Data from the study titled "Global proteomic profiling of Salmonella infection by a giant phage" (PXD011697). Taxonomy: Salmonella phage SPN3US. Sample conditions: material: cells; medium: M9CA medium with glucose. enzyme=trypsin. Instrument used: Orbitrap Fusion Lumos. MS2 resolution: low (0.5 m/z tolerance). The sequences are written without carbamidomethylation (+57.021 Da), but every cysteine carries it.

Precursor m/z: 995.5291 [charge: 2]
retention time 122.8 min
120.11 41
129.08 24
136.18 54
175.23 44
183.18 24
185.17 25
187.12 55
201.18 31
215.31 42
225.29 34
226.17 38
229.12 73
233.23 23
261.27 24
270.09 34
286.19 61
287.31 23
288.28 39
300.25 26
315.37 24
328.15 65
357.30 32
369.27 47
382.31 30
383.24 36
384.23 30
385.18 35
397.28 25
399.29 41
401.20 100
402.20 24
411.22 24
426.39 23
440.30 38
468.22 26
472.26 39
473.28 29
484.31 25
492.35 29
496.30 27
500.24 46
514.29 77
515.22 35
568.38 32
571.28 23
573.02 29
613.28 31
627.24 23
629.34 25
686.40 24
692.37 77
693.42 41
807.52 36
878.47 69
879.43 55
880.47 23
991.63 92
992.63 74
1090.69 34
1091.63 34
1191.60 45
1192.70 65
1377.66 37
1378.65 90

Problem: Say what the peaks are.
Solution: 175.23 (y1 +R), 288.28 (y2 +I), 492.35 (y4 +GF), 692.37 (y6 +TV), 807.52 (y7 +D), 878.47 (y8 +A), 991.63 (y9 +L), 1090.69 (y10 +V), 1191.60 (y11 +T), 1377.66 (y13 +GE), 229.12 (b2 +ID), 328.15 (b3 +V), 399.29 (b4 +A), 514.29 (b5 +D), 613.28 (b6 +V), 201.18 (a2), 300.25 (a3), 496.30 (b5-H2O or y9++), 120.11 (immonium F), 515.22 (b5 isotope), 693.42 (y6 isotope), 992.63 (y9 isotope)

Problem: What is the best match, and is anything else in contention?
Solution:
#1 IDVADVGETVLADTVGFIR: near certain

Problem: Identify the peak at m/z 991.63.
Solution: Identity of m/z 991.63: y9 - the last 9 residues (LADTVGFIR), charge 1+.